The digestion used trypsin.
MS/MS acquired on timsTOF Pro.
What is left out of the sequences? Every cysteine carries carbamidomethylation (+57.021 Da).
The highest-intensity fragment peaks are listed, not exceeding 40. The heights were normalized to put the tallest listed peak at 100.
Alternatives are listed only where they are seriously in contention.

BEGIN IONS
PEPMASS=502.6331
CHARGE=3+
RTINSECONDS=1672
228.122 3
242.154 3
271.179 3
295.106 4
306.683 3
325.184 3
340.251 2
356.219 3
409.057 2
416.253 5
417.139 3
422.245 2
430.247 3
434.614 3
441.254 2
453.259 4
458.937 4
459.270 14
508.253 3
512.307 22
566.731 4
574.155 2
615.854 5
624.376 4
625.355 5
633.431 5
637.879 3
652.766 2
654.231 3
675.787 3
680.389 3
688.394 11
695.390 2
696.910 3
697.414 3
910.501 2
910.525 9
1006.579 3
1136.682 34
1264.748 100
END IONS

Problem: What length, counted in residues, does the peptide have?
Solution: Peptide length = 13 residues.

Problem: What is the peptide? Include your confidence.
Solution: {"LQQLLAQVSRPPR": "99%"}

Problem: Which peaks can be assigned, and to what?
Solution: 242.154 b2 | 306.683 y5(2+) | 356.219 y6(2+) | 512.307 y9(2+) | 624.376 y11-NH3(2+) | 688.394 y12-NH3(2+) | 696.910 y12(2+) | 697.414 y12(2+) iso1 | 910.525 y8 | 1006.579 y9-NH3 | 1136.682 y10 | 1264.748 y11

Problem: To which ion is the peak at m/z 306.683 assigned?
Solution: m/z 306.683: y5(2+), the last 5 residues (SRPPR), charge 2+.